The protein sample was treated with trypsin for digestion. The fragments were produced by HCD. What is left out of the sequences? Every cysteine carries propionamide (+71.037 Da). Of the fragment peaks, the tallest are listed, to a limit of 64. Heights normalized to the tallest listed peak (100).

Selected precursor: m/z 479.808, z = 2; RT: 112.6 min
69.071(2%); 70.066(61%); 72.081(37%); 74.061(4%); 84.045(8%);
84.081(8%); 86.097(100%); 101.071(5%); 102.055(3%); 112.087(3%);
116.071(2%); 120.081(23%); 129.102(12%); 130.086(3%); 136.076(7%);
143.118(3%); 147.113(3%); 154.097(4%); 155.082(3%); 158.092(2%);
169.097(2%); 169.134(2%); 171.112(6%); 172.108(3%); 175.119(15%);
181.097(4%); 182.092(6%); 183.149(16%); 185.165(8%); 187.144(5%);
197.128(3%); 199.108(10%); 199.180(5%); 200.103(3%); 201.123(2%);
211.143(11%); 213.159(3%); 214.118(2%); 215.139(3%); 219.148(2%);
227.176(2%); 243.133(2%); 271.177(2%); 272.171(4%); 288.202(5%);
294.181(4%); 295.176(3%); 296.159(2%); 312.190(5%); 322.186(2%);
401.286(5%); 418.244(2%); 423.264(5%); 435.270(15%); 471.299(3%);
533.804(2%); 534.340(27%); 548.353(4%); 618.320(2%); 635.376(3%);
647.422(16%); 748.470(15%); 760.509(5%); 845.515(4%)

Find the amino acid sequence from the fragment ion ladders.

Given a precursor m/z of 479.808 and a charge of 2+, the neutral mass equals 957.601 Da.

With water plus a proton (19.018) as the starting point, the y ladder from the C-terminus reads:
y1 175.119: +156.101 = R
y(n) 534.340: +359.221 = a gap, not read here
y(n) 635.376: +101.036 = T
y(n) 748.470: +113.094 = L/I
y(n) 845.515: +97.045 = P
Mass difference, last y ion to MH+: 113.09 = L/I

What the steps support is LPLT[359.221]R; they leave the rest open. Any L could be I.

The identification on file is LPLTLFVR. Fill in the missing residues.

Gap 359.221 -> LFV (359.221)
Whole peptide: calculated 957.601 Da, measured 957.601.

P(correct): 95%
Peaks accounted for: immonium P (70.066); immonium V (72.081); immonium T (74.061); immonium L/I (86.097); immonium R-NH3 (112.087); immonium F (120.081); y1-NH3 (158.092); y1 (175.119); a2 (183.149); internal LT-CO (187.144); internal LT-H2O (197.128); b2 (211.143); internal LT (215.139); internal PLT-H2O (294.181); internal PLT (312.190); y7 2+ (423.264); prec-NH3 2+ (471.299); y4 (534.340); y5 (635.376); y6 (748.470); y7 (845.515)